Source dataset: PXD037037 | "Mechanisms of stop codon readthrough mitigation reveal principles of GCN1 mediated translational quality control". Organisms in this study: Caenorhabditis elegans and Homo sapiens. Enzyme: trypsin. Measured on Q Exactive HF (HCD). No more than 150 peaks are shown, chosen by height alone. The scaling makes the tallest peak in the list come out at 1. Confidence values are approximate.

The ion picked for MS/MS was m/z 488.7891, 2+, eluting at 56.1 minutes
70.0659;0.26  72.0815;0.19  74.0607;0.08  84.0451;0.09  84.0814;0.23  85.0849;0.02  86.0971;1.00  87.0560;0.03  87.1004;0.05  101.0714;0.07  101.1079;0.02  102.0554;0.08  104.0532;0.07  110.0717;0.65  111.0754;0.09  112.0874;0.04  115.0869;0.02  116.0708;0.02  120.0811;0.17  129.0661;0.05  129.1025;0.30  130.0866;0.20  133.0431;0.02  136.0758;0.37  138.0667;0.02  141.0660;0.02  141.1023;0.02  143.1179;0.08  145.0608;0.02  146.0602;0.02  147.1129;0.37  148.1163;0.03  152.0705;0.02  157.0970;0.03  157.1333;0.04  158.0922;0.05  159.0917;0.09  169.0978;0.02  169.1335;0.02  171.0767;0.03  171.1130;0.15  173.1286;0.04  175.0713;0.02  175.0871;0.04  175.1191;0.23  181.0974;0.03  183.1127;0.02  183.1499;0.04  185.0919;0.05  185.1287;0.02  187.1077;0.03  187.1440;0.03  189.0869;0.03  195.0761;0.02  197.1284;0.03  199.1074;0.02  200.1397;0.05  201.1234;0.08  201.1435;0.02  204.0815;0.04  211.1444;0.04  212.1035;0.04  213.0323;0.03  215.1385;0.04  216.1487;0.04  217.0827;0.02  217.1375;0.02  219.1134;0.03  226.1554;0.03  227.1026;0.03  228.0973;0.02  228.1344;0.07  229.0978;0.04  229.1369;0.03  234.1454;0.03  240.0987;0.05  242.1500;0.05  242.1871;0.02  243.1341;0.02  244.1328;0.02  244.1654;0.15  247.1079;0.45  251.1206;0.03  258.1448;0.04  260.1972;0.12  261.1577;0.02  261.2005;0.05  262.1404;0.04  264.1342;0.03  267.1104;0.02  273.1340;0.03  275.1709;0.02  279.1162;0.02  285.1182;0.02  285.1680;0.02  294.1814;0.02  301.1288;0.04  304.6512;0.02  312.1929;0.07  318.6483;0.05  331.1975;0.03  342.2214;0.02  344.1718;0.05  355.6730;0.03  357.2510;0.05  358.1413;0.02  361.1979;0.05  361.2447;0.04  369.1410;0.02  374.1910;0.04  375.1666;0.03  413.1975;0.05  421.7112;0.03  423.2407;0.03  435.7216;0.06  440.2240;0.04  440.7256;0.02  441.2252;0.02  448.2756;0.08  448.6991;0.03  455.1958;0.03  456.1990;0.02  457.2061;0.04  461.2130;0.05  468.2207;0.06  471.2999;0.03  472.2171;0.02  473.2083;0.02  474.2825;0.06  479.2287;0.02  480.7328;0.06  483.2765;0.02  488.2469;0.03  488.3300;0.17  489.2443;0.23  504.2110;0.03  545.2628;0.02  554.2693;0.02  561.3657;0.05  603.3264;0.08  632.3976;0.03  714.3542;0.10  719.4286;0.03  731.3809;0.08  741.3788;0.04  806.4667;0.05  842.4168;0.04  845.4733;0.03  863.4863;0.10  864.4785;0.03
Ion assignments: 147.1129 is y1 | 260.1972 is y2 | 361.2447 is y3 | 448.2756 is y4 | 561.3657 is y5 | 632.3976 is y6 | 719.4286 is y7 | 806.4667 is y8 | 863.4863 is y9 | 171.1130 is b2 | 258.1448 is b3 | 129.1025 is y1-H2O | 130.0866 is y1-NH3 | 242.1871 is y2-H2O | 845.4733 is y9-H2O | 423.2407 is y9-H2O++ | 143.1179 is a2 | 74.0607 is T immonium | 84.0814 is K-NH3 immonium | 86.0971 is L/I immonium | 101.1079 is K immonium | 85.0849 is K-NH3 immonium 13C | 87.1004 is L/I immonium 13C | 148.1163 is y1 13C
Leading candidate: LGSSAISTIK
Confidence: high
Modified residues: none | Precursor mass error: +3.7 ppm | Matched intensity: 31% | Bonds covered: 9 of 9 | Protein match: Perilipin-1 homolog (plin-1, A8WHP8) | Species: Caenorhabditis elegans